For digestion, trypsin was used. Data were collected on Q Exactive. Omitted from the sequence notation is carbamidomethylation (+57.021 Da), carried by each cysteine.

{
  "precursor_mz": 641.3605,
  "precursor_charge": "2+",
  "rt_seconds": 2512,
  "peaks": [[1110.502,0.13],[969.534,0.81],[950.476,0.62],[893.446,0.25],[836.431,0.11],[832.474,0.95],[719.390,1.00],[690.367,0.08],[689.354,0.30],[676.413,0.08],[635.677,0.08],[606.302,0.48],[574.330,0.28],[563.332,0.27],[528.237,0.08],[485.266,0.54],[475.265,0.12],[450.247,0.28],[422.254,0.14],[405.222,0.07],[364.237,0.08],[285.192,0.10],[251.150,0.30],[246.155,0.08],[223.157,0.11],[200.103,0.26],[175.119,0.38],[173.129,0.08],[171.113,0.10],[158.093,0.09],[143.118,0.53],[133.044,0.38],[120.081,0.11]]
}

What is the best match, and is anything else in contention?
AAGIHLIMATQR, probability 0.99

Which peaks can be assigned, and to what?
GI-CO internal 143.118, y1-NH3 158.093, GI internal 171.113, y1 175.119, b3 200.103, IH-CO internal 223.157, IH internal 251.150, IHL internal 364.237, a5 422.254, b5 450.247, y4 475.265, y8++ 485.266, b6 563.332, y5 606.302, b7 676.413, y6 719.390, y7 832.474, y8 969.534